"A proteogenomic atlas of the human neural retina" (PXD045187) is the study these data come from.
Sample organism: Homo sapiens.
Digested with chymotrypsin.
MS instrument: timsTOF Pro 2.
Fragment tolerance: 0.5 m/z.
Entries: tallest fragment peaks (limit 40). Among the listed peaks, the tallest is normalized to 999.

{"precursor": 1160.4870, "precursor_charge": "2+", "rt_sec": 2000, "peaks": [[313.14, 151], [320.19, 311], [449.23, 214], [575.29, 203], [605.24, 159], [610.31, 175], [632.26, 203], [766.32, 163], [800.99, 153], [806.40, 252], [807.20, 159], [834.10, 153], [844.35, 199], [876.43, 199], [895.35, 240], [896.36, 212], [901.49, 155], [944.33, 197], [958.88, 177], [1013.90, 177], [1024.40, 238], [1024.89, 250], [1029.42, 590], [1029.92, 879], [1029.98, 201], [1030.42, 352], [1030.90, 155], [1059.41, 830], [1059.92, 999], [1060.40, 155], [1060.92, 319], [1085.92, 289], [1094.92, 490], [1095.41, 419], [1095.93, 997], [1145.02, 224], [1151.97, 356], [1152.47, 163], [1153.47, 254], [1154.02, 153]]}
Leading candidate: YVGEGMEEGEFSEAREDMAAL [very high]
PTMs: none
Chemical formula: C97H146N24O38S2
Error: -3.3 ppm
Observed mass: 2318.959 Da
Peak annotations:
b3	320.19
b4	449.23
b7	766.32
y8	876.43
b8	895.35
y19++	1029.92
b19++	1059.41
b20++	1094.92
prec-H2O++	1151.97